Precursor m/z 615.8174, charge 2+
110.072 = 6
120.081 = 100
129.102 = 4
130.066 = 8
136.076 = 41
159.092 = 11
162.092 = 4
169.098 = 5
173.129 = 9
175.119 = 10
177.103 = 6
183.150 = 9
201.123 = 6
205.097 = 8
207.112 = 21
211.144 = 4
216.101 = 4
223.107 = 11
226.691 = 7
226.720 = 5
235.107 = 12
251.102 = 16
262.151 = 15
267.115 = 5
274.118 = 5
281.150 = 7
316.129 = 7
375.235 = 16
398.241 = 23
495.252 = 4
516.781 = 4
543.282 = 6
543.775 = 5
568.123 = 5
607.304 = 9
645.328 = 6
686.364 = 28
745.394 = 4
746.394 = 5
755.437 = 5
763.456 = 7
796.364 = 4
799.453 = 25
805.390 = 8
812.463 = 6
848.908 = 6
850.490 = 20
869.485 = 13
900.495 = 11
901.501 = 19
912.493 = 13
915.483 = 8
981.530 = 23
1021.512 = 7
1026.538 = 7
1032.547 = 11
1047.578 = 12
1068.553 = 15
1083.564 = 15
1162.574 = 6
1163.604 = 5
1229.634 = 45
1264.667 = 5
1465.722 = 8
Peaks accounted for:
mz,ion
281.150,y2
912.493,y8
1026.538,y10
1083.564,y11
205.097,b2
177.103,a2
607.304,precursor-NH3^2+
110.072,immonium H
120.081,immonium F
136.076,immonium Y
Sequence: FGGGPAVNHLYV
Chance of being right: 85%
Formula: C58H83N15O15
Theoretical neutral mass: 1229.6193 Da
Precursor mass error: +0.8 ppm
Share of listed intensity explained: 27%
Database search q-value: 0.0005
Protein match: Ubiquitin carboxyl-terminal hydrolase 20 (USP20, Q9Y2K6)
Residues: 768-779
Protein's organism: Homo sapiens
Stretches of unproven order: P5-L10, Y11-V12

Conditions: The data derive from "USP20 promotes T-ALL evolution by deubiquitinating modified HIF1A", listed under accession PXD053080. The origin of the sample is Homo sapiens. Sample conditions: material: cell lysate immunoprecipitate; genotype: USP20-Flag overexpression; treatment: anti-Flag (USP20-Flag) pull-down. For digestion, trypsin was used. The peptides were measured on Orbitrap Exploris 480. Charge deconvolution was applied to those fragments whose charge was readable.